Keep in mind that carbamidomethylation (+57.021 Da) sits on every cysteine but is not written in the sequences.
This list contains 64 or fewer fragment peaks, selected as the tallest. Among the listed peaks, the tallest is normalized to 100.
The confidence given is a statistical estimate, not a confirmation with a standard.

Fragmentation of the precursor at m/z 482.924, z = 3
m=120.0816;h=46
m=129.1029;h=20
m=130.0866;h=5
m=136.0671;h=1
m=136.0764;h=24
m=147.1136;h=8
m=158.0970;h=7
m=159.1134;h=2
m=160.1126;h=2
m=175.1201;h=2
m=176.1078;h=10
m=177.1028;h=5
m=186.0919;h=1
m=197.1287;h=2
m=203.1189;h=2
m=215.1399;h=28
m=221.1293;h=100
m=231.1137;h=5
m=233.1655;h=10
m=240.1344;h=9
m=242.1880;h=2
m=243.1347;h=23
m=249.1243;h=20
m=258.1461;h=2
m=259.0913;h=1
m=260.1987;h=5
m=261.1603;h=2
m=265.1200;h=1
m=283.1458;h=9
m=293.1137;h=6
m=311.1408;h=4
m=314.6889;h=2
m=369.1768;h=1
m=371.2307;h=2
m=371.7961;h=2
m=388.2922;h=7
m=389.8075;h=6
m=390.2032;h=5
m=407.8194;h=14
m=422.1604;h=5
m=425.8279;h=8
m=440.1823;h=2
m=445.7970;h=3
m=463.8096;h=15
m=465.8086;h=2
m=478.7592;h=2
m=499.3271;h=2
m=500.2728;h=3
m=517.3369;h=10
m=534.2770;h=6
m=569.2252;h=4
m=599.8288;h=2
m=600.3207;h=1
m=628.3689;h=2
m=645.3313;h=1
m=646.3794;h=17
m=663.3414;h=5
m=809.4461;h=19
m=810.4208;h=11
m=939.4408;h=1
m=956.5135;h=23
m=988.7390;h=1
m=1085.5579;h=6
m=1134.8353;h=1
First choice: TFLEFYEEKIK (very strong)
Modifications: none; Calculated mass: 1445.7442 Da; From protein: mRNA cap guanine-N(7) methyltransferase (RNMT, O43148); Residues: 394-404; Organism: Homo sapiens; Measured neutral mass: 1445.750 Da; Residues whose order the peaks leave open: T1-F2
What each peak is: 147.1136 is y1 | 260.1987 is y2 | 388.2922 is y3 | 517.3369 is y4 | 646.3794 is y5 | 809.4461 is y6 | 956.5135 is y7 | 478.7592 is y7(2+) | 1085.5579 is y8 | 599.8288 is y9(2+) | 249.1243 is b2 | 129.1029 is y1-H2O | 130.0866 is y1-NH3 | 242.1880 is y2-H2O | 499.3271 is y4-H2O | 628.3689 is y5-H2O | 314.6889 is y5-H2O(2+) | 534.2770 is y8-H2O(2+) | 231.1137 is b2-H2O | 221.1293 is a2 | 215.1399 is int(LE-CO) | 233.1655 is int(FL-CO) | 240.1344 is int(EK-H2O) | 243.1347 is int(LE) | 258.1461 is int(EK) | 259.0913 is int(EE) | 261.1603 is int(FL) | 265.1200 is int(YE-CO) | 283.1458 is int(FY-CO) | 293.1137 is int(YE) | 311.1408 is int(FY) | 371.2307 is int(EKI) | 390.2032 is int(FLE) | 422.1604 is int(YEE) | 440.1823 is int(EFY) | 500.2728 is int(EEKI) | 569.2252 is int(EFYE) | 120.0816 is immonium F | 136.0764 is immonium Y

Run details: Species of origin: Homo sapiens. The peptides result from digestion with trypsin. Fragmentation was done with HCD.